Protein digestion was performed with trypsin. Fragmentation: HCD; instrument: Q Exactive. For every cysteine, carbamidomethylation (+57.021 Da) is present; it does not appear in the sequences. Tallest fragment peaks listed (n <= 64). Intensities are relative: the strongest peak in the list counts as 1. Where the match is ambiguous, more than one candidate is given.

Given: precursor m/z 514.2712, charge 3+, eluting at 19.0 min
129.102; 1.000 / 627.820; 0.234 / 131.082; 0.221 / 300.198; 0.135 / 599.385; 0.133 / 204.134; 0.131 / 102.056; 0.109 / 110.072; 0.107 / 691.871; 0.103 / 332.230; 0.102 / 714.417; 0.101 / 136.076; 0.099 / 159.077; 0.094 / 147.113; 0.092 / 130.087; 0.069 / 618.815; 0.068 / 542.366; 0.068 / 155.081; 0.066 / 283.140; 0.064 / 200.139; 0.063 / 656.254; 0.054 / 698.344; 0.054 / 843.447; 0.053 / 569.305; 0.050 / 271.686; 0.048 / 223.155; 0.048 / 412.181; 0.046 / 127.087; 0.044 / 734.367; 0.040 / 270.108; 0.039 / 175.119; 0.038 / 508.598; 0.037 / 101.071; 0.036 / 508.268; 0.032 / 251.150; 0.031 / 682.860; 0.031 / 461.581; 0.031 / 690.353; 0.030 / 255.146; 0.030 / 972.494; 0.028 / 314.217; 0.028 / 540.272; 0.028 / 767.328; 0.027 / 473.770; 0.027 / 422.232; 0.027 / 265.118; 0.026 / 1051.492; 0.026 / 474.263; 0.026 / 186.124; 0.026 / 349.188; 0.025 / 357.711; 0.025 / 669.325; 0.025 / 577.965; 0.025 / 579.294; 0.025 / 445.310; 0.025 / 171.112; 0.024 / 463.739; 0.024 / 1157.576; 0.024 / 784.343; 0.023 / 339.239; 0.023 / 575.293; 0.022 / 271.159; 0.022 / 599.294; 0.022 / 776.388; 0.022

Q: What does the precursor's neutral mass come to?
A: 1539.792 Da; that is (m/z − 1.00728) times 3.

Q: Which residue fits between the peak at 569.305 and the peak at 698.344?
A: The distance between the peaks is 129.039, which fits the residue mass of glutamate (E), 129.043.

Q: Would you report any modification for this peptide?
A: None to report.

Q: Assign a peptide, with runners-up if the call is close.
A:
  SAKPGQEEDGPLKGK: high

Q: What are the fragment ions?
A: 101.071 -> imm(Q) | 102.056 -> imm(E) | 127.087 -> internal PG-CO | 129.102 -> y1-H2O | 130.087 -> y1-NH3 | 131.082 -> a2 | 147.113 -> y1 | 155.081 -> internal PG | 159.077 -> b2 | 186.124 -> y2-H2O | 200.139 -> internal AK | 204.134 -> y2 | 270.108 -> internal DGP | 271.686 -> y5++ | 283.140 -> internal PGQ | 300.198 -> y6++ | 314.217 -> y3-H2O | 332.230 -> y3 | 339.239 -> internal PLK | 357.711 -> y7++ | 412.181 -> internal PGQE | 422.232 -> y8++ | 445.310 -> y4 | 461.581 -> y13+++ | 508.268 -> precursor-H2O+++ | 508.598 -> precursor-NH3+++ | 542.366 -> y5 | 569.305 -> b6 | 579.294 -> y11++ | 599.385 -> y6 | 618.815 -> y12-H2O++ | 627.820 -> y12++ | 656.254 -> internal PGQEED | 682.860 -> y13-H2O++ | 691.871 -> y13++ | 698.344 -> b7 | 714.417 -> y7 | 843.447 -> y8 | 972.494 -> y9 | 1157.576 -> y11